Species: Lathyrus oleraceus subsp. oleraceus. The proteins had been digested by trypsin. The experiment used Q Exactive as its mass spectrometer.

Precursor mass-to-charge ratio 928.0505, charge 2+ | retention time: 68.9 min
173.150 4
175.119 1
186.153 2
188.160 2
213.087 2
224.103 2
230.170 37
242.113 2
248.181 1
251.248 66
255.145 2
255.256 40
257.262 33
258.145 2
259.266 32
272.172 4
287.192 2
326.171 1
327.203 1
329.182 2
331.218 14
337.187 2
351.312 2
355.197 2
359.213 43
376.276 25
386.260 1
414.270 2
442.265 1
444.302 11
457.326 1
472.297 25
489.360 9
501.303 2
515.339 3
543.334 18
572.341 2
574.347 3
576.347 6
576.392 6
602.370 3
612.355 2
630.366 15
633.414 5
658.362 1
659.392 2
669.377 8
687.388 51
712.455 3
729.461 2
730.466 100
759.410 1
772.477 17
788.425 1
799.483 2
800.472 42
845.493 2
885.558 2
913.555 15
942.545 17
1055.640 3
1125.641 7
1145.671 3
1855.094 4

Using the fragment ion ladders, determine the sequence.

Precursor m/z 928.0505, charge 2+, neutral mass 1854.086 Da.

In the y series, reading runs from the C-terminus and begins at water plus a proton (19.018):
y1 376.276: +357.258 = K(+229.16)
y2 489.360: +113.084 = L/I
y3 576.392: +87.032 = S
y4 633.414: +57.022 = G
y5 730.466: +97.052 = P
y6 845.493: +115.027 = D
y7 942.545: +97.052 = P
Spacing between the final y ion and MH+: 912.55 = a stretch of undetermined residues

From a start of one proton (1.007), the b ions read from the N-terminal end:
b1 359.213: +358.206 = E with the terminal +229.16
b2 472.297: +113.084 = L/I
b3 543.334: +71.037 = A
b4 630.366: +87.032 = S
b5 687.388: +57.022 = G
b6 800.472: +113.084 = L/I
b7 913.555: +113.083 = L/I
b9 1125.641: +212.086 = a gap, perhaps D + P

This spectrum was matched to (+229.16)-EIASGIIPDPGSLK(+229.16), which has a computed mass of 1854.087 Da. The masses do not tell L from I, so that choice is not read from the ladders.

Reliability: confident
Fragment ions: y5 (730.466), b5 (687.388), b1 (359.213), b6 (800.472), tag ion (230.170), y1 (376.276), b2 (472.297), b3 (543.334), y7 (942.545), a6 (772.477), b4 (630.366), b7 (913.555), a1 (331.218), a2 (444.302), y2 (489.360), b5-H2O (669.377), b9 (1125.641), y9-NH3 2+ (576.347), y3 (576.392), y4 (633.414), prec (1855.094), a3 (515.339), y5-H2O (712.455), a4 (602.370), int. PGS (242.113), int. PD (213.087), int. SGI (258.145), a5 (659.392), a7 (885.558), y6 (845.493), int. IASG (329.182), b4-H2O (612.355), int. PGS-H2O (224.103), int. PGSL (355.197), int. IPD (326.171)